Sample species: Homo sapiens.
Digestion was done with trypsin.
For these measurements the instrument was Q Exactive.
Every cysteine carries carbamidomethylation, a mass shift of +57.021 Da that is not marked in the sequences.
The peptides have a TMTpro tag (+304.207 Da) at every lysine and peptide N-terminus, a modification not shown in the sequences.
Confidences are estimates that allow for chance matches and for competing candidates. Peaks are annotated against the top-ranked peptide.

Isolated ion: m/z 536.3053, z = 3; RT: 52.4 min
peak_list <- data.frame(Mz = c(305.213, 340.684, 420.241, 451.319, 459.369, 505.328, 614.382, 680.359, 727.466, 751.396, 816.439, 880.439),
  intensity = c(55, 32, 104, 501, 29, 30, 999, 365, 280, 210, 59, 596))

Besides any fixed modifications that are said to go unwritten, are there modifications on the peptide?
Yes, report oxidation on M3.

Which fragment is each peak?
451.319 is y1, 614.382 is y2, 727.466 is y3, 420.241 is b1, 680.359 is b3, 751.396 is b4, 880.439 is b5, 816.439 is b5-CH4SO, 505.328 is a2, 305.213 is intact tag

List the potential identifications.
DIM[+15.9949]AEIYK (prob. 0.99)